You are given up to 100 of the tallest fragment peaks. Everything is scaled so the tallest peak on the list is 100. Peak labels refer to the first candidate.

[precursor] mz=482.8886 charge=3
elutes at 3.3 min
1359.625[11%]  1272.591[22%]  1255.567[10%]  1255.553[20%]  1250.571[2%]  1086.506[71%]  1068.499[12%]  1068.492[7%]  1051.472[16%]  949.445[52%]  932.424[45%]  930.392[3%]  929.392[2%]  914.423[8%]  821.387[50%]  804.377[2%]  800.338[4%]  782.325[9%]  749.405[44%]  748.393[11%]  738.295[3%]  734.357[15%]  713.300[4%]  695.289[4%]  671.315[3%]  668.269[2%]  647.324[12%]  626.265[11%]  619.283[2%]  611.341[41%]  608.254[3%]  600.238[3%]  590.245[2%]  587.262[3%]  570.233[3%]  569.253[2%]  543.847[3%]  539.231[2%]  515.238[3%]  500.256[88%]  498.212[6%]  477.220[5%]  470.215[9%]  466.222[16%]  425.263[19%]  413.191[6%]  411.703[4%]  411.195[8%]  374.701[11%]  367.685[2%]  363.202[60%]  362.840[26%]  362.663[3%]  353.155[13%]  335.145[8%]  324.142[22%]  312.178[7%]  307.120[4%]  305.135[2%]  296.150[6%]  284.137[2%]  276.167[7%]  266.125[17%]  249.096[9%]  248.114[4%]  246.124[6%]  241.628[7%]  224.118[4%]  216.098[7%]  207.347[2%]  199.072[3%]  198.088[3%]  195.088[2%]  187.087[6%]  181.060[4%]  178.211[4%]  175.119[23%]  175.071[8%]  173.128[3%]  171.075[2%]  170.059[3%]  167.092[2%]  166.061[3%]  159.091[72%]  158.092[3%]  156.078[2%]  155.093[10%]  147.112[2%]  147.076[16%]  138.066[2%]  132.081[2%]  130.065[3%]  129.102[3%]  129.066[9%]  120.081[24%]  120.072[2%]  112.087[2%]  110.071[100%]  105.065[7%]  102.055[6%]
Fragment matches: 175.119: y1 +R | 276.167: y2 +T | 363.202: y3 +S | 500.256: y4 +H | 647.324: y5 +F | 734.357: y6 +S | 367.685: y6^2+ | 821.387: y7 +S | 411.195: y7^2+ | 949.445: y8 +Q | 1086.506: y9 +H | 362.840: y9^3+ | 1272.591: y10 +W | 1359.625: y11 +S | 175.071: b2 +SS | 498.212: b4 +WH | 626.265: b5 +Q | 713.300: b6 +S | 800.338: b7 +S | 158.092: y1-NH3 | 241.628: y4-H2O^2+ | 804.377: y7-NH3 | 932.424: y8-NH3 | 466.222: y8-H2O^2+ | 1068.499: y9-H2O | 1255.567: y10-NH3 | 671.315: y11-H2O^2+ | 608.254: b5-H2O | 695.289: b6-H2O | 782.325: b7-H2O | 929.392: b8-H2O | 147.076: a2 | 470.215: a4 | 477.220: parent-NH3^3+ | 198.088: internal QS-H2O | 216.098: internal QS | 266.125: internal HQ | 335.145: internal HQS-H2O | 353.155: internal HQS | 110.071: imm. H | 112.087: imm. R-NH3 | 120.081: imm. F | 159.091: imm. W
Candidates:
1) SSWHQSSFHSTR (99%)
Modifications: none | Monoisotopic mass: 1445.6436 Da | Error: +0.2 ppm | Matched intensity: 70% | Cleavages seen: 11 of 11 | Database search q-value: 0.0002 | Observed mass: 1445.644 Da | Order not fixed by the main ion series: none

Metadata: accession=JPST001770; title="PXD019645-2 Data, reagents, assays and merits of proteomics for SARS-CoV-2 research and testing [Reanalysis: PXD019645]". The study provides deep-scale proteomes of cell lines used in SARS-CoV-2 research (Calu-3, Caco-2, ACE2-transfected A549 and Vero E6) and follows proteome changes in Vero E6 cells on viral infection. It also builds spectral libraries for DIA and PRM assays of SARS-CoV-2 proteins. The sample was digested using trypsin. The mass spectrometer used for acquisition was Orbitrap Fusion Lumos.